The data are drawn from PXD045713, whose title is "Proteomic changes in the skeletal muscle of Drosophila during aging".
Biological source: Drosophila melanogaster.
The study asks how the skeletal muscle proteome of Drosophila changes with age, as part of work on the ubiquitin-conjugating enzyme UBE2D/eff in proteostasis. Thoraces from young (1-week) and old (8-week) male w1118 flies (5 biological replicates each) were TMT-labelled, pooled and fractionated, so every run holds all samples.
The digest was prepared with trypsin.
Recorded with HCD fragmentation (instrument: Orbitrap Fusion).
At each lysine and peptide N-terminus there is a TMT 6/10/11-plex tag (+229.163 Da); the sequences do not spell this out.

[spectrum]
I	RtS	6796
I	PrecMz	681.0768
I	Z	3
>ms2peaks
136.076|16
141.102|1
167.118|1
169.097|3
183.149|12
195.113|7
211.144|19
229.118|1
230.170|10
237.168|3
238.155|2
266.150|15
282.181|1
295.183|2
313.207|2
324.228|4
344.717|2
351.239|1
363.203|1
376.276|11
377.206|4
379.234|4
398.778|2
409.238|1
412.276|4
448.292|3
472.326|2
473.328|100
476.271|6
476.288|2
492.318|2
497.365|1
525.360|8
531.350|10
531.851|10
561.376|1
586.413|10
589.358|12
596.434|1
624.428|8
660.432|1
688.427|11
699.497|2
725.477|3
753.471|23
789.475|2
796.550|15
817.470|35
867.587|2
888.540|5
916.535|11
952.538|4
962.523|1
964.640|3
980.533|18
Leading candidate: M(+15.99)VLVEYPPAPLIPK
Match probability: 0.99
Next best: nothing close
Molecular formula: C92[13C]8H163N17[15N]2O23S
Monoisotopic mass: 2040.2099 Da
Explained intensity: 94%
Bonds covered: 13 of 13
From protein: Titin (sls, Q9I7U4)
Explained peaks: 136.08 [imm(Y)]; 141.10 [int PA-CO]; 167.12 [int PP-CO]; 169.10 [int PA]; 183.15 [int PL-CO]; 195.11 [int PP]; 211.14 [int PL]; 229.12 [int VE]; 230.17 [cleaved tag]; 237.17 [y2^2]; 266.15 [int PPA]; 282.18 [int APL]; 324.23 [int PLI]; 363.20 [int PPAP]; 376.28 [y1]; 377.21 [b1]; 379.23 [int PAPL]; 398.78 [y5^2]; 412.28 [b2-CH4SO]; 473.33 [y2]; 476.27 [b2]; 476.29 [int PPAPL]; 492.32 [int PAPLI]; 525.36 [b3-CH4SO]; 531.35 [y8^2]; 531.85 [y8^2 M+1]; 586.41 [y3]; 589.36 [b3]; 624.43 [b4-CH4SO]; 660.43 [a4]; 688.43 [b4]; 699.50 [y4]; 753.47 [b5-CH4SO]; 789.48 [a5]; 796.55 [y5]; 817.47 [b5]; 867.59 [y6]; 916.54 [b6-CH4SO]; 952.54 [a6]; 962.52 [b6-H2O]; 964.64 [y7]; 980.53 [b6]